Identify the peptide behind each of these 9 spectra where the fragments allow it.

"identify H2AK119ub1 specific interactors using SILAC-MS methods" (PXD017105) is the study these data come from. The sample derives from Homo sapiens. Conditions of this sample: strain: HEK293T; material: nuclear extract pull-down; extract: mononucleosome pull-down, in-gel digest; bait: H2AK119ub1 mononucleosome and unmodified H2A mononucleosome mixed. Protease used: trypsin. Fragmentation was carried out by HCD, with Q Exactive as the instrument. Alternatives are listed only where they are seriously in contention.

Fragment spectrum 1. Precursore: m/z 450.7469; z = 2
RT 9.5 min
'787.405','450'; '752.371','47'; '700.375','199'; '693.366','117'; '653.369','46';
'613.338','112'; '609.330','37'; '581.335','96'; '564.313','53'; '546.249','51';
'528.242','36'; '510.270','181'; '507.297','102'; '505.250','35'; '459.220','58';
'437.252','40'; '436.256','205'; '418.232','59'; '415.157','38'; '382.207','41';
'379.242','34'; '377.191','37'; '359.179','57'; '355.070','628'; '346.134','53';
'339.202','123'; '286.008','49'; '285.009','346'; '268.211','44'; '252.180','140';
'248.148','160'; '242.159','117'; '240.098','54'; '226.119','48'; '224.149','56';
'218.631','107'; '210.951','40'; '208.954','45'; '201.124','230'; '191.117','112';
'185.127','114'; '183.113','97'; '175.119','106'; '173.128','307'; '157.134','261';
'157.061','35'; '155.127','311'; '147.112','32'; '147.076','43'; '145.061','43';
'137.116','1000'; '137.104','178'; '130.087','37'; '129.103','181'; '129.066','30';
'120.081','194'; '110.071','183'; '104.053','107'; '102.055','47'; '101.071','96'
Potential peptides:
#1 ISSGSNISK[Label:13C(6)15N(2)], probability 0.99
PTMs: a heavy SILAC label on K9; Precursor mass error: -1.2 ppm; Species: Homo sapiens
Peaks accounted for: 137.116 (y1-18), 155.127 (y1), 173.128 (a2), 183.113 (b2-18), 201.124 (b2), 224.149 (y2-18), 242.159 (y2), 346.134 (internal SGSN), 528.242 (b6-18), 546.249 (b6), 613.338 (y6), 700.375 (y7), 787.405 (y8)

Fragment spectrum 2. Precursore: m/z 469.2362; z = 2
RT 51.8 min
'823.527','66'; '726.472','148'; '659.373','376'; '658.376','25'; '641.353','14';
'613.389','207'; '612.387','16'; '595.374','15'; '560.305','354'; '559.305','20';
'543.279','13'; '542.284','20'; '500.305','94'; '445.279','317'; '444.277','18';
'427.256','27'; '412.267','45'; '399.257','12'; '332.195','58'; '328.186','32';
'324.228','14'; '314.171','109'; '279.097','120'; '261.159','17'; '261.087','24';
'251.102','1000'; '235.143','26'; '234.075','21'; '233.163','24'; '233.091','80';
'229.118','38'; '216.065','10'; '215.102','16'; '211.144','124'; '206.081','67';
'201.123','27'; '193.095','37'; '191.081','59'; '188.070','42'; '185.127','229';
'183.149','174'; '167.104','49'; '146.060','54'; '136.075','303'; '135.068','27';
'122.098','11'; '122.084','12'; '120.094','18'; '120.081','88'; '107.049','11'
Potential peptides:
#1 DYVDLFR[Label:13C(6)15N(4)], probability 0.99
PTMs: a heavy SILAC label on R7; Precursor mass error: -0.2 ppm; Species: Homo sapiens
Peaks accounted for: 120.081 (immonium F), 136.075 (immonium Y), 185.127 (y1), 201.123 (internal DL-28), 215.102 (internal VD), 229.118 (internal DL), 233.163 (internal LF-28), 251.102 (a2), 261.087 (b2-18), 261.159 (internal LF), 279.097 (b2), 328.186 (internal VDL), 332.195 (y2), 445.279 (y3), 543.279 (y4-17), 560.305 (y4), 659.373 (y5)

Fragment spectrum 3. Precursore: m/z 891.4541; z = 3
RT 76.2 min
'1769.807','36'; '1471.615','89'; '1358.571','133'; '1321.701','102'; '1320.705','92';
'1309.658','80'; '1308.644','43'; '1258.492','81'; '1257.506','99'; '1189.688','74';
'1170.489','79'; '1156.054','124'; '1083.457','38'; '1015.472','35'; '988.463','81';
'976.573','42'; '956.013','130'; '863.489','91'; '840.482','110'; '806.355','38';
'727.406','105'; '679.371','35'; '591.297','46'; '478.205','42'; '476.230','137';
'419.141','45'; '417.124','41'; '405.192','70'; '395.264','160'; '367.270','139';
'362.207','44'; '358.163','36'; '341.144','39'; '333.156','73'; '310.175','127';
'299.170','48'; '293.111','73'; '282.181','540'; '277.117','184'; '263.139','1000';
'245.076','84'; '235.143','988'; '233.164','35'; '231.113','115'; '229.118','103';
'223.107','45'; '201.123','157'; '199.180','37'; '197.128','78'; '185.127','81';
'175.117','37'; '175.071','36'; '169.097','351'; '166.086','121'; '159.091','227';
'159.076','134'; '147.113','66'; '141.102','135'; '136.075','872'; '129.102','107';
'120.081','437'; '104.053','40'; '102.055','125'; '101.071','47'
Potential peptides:
#1 VYVPALIFGQLLTSSNYD[Carbamidomethyl]DDEKK, probability 0.10
#2 VYVPALIFGQLLTSSNYDD[Carbamidomethyl]DEKK, probability 0.10
#3 VYVPALIFGQLLTSSNYDDDE[Carbamidomethyl]KK, probability 0.10
#4 VYVPALIFGQLLTSSNYDDD[Carbamidomethyl]EKK, probability 0.10
Peaks accounted for (first sequence): 101.071 (immonium Q), 102.055 (immonium E), 120.081 (immonium F), 129.102 (y1-18), 136.075 (immonium Y), 141.102 (internal PA-28), 147.113 (y1), 169.097 (internal PA), 175.071 (internal SS), 185.127 (internal AL), 197.128 (internal VP), 235.143 (a2), 245.076 (internal DE), 263.139 (b2), 282.181 (internal PAL), 299.170 (internal GQL), 333.156 (internal FGQ), 362.207 (b3), 395.264 (internal PALI), 806.355 (y6), 1083.457 (y8), 1170.489 (y9), 1257.506 (y10), 1358.571 (y11), 1769.807 (y15)

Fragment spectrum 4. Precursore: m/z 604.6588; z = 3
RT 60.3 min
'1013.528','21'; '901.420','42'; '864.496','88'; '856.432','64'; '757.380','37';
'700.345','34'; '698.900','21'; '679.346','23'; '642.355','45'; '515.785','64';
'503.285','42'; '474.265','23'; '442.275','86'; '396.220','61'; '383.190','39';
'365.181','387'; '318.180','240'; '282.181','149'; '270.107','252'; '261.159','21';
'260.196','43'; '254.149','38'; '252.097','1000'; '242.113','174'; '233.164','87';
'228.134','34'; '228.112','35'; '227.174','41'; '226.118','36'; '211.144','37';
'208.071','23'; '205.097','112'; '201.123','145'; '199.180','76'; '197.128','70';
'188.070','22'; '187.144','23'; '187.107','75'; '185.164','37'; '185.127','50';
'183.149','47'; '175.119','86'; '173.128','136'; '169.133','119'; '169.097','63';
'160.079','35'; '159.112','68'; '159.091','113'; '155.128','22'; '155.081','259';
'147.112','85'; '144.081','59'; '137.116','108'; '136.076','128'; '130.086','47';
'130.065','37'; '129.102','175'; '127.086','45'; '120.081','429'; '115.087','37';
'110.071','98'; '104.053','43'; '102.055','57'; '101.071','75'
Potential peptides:
#1 VSLLGPVTT[Phospho]PEHQLLK, probability 0.80
Peaks accounted for: 101.071 (immonium Q), 102.055 (immonium E), 110.071 (immonium H), 129.102 (y1-18), 130.086 (y1-17), 147.112 (y1), 159.112 (a2), 169.097 (b2-18), 187.107 (b2), 187.144 (y3^2), 260.196 (y2), 282.181 (b3-18), 474.265 (y8-98^2), 700.345 (y12^2), 864.496 (y7)

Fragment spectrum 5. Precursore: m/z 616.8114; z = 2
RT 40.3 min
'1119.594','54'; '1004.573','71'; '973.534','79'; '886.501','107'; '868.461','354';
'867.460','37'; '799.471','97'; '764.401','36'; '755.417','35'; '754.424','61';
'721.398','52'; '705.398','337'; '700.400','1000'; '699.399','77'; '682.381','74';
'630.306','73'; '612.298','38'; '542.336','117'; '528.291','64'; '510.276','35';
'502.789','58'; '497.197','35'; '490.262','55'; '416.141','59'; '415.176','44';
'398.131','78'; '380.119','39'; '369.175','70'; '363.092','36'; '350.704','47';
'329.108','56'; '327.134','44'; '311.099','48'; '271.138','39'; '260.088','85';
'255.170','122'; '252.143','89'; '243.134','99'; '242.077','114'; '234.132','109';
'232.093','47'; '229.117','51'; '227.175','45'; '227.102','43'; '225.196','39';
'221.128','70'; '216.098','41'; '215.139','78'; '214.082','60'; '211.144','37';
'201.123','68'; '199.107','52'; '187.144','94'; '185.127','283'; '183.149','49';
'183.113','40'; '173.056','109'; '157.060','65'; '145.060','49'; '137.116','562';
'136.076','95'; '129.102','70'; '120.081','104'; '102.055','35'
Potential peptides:
#1 DGSSSVPLSFAR[Label:13C(6)15N(4)], probability 0.99
PTMs: a heavy SILAC label on R12; Precursor mass error: +0.8 ppm; Species: Homo sapiens
Peaks accounted for: 120.081 (immonium F), 145.060 (a2), 173.056 (b2), 185.127 (y1), 232.093 (a3), 242.077 (b3-18), 260.088 (b3), 329.108 (b4-18), 350.704 (y6^2), 416.141 (b5-18), 490.262 (y4), 700.400 (y6), 799.471 (y7), 886.501 (y8), 973.534 (y9)

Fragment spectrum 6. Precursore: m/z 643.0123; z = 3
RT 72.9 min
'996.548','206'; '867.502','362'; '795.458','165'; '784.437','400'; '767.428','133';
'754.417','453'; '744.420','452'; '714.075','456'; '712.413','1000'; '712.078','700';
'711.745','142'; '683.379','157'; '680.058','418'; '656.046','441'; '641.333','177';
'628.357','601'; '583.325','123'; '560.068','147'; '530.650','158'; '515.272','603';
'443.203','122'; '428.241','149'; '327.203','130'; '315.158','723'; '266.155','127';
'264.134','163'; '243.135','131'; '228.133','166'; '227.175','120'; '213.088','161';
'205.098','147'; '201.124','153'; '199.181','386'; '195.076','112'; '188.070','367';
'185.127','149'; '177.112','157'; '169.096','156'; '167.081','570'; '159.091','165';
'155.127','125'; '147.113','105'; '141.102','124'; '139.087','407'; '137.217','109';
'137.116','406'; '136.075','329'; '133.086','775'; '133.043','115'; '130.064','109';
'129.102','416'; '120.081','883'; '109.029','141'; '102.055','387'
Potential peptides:
#1 K[Label:13C(6)15N(2)]EVFELLEM[Oxidation]GVLSLC[Carbamidomethyl]K[Label:13C(6)15N(2)], probability 0.99
PTMs: a heavy SILAC label on K1, oxidation on M9, carbamidomethylation on C15 and a heavy SILAC label on K16; Precursor mass error: -1.4 ppm; Species: Homo sapiens
Peaks accounted for: 102.055 (immonium E), 120.081 (immonium F), 133.043 (immonium C(cam)), 137.116 (y1-18), 155.127 (y1), 266.155 (b2), 315.158 (y2), 428.241 (y3), 515.272 (y4), 628.357 (y5), 641.333 (b5), 754.417 (b6), 767.428 (y7-17), 784.437 (y7), 867.502 (b7), 996.548 (b8)

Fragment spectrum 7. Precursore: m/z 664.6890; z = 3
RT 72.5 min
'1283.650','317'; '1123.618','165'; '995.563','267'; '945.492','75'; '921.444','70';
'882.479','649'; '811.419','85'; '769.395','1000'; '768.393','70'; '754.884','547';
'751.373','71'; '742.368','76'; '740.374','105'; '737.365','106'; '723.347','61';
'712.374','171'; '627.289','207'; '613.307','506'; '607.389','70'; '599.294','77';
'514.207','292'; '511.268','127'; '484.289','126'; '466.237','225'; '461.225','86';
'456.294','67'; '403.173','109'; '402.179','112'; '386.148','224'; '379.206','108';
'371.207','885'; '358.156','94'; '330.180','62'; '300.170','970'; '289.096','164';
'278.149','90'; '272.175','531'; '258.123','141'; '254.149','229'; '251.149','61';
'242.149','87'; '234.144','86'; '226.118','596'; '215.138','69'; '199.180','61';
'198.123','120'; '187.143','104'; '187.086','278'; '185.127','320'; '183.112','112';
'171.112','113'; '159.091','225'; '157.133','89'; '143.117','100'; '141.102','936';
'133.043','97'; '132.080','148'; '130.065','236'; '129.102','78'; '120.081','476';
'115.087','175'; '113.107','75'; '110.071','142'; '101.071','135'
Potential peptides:
#1 LWALPQC[Carbamidomethyl]QLLGVFSGHR[Label:13C(6)15N(4)], probability 0.99
PTMs: carbamidomethylation on C7 and a heavy SILAC label on R17; Precursor mass error: +0.6 ppm; Species: Homo sapiens
Peaks accounted for: 101.071 (immonium Q), 110.071 (immonium H), 120.081 (immonium F), 133.043 (immonium C(cam)), 143.117 (internal LG-28), 159.091 (immonium W), 171.112 (internal LG), 185.127 (y1), 198.123 (internal PQ-28), 226.118 (internal PQ), 242.149 (internal QL), 258.123 (internal WA), 272.175 (a2), 289.096 (internal QC[Carbamidomethyl]), 300.170 (b2), 371.207 (b3), 379.206 (y3), 386.148 (internal PQC[Carbamidomethyl]), 402.179 (internal C[Carbamidomethyl]QL), 456.294 (a4), 466.237 (y4), 484.289 (b4), 514.207 (internal PQC[Carbamidomethyl]Q), 613.307 (y5), 627.289 (internal PQC[Carbamidomethyl]QL), 712.374 (y6), 740.374 (internal PQC[Carbamidomethyl]QLL), 754.884 (y13^2), 769.395 (y7), 811.419 (y14^2), 882.479 (y8), 995.563 (y9), 1123.618 (y10), 1283.650 (y11)

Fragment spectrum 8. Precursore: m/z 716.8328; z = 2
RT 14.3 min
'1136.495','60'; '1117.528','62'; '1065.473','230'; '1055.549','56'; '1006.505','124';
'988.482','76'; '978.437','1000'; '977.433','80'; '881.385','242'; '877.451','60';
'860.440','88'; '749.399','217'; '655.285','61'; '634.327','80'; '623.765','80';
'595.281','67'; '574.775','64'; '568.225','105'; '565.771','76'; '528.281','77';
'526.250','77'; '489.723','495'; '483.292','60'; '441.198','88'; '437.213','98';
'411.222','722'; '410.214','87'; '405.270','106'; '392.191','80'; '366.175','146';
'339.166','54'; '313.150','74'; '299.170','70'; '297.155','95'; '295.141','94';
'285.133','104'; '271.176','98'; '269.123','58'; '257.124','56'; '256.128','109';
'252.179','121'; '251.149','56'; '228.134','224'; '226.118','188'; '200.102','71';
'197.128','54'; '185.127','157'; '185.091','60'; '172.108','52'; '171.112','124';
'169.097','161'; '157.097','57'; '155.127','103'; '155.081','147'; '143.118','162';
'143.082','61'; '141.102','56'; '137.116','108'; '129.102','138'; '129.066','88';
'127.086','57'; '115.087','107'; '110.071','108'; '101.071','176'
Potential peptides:
#1 AAGPASPPEEDPER[Label:13C(6)15N(4)], probability 0.99
PTMs: a heavy SILAC label on R14; Precursor mass error: +0.3 ppm; Species: Homo sapiens
Peaks accounted for: 101.071 (internal AG-28), 115.087 (a2), 127.086 (internal GP-28), 129.066 (internal AG), 141.102 (internal PA-28), 143.082 (b2), 155.081 (internal GP), 157.097 (internal SP-28), 169.097 (internal PA), 172.108 (a3), 185.091 (internal SP), 185.127 (y1), 200.102 (b3), 226.118 (internal AGP), 256.128 (internal PAS), 297.155 (b4), 313.150 (internal GPAS), 411.222 (y3), 437.213 (b6-18), 441.198 (y7^2), 489.723 (y8^2), 526.250 (y4), 568.225 (internal PPEED), 655.285 (y5), 881.385 (y7), 978.437 (y8), 1065.473 (y9), 1136.495 (y10)

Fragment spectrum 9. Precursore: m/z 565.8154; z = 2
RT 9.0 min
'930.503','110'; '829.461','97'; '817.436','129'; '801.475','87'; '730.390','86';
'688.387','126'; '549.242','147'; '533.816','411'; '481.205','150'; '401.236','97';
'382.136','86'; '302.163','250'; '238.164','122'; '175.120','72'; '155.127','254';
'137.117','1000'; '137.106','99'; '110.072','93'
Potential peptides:
#1 K[Label:13C(6)15N(2)]IEHDVVM[Oxidation]K[Label:13C(6)15N(2)], probability 0.50
Peaks accounted for: 110.072 (immonium H), 137.117 (y1-18), 155.127 (y1), 238.164 (y2-64), 302.163 (y2), 382.136 (internal EHD), 401.236 (y3), 481.205 (internal EHDV), 533.816 (precursor-64^2), 688.387 (y6-64), 730.390 (b6), 801.475 (a7), 817.436 (y7-64), 829.461 (b7)